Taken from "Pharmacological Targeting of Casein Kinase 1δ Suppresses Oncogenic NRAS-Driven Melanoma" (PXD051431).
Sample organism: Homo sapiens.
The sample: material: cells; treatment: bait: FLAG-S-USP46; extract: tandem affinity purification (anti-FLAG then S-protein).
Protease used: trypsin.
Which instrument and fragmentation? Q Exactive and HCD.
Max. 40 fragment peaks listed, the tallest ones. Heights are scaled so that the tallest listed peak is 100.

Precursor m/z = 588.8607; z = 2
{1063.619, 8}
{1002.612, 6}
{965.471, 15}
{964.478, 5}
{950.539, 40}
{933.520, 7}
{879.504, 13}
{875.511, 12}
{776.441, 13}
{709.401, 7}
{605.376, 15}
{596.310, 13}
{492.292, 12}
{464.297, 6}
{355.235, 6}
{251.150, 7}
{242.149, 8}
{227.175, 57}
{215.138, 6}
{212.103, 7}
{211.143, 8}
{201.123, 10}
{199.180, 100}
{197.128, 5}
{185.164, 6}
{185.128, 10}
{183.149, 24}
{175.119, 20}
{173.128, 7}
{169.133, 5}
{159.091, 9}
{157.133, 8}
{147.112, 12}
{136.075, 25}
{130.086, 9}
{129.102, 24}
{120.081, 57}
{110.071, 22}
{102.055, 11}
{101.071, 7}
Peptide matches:
1. ILAGILHLGNVG: 0.99
PTMs: none
Bonds covered: 7 of 11
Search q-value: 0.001
Taxon: Homo sapiens
Precursor neutral mass: 1175.707 Da
Stretches of unproven order: H7-N10, V11-G12
Peak identities: 110.071 = Imm-H, 157.133 = int. LA-CO, 185.128 = int. LA, 199.180 = a2+, 227.175 = b2+, 242.149 = int. LAG, 251.150 = int. LH, 355.235 = b4+, 596.310 = y6+, 709.401 = y7+, 879.504 = y9+, 933.520 = y10-NH3+, 950.539 = y10+, 1002.612 = b10+, 1063.619 = y11+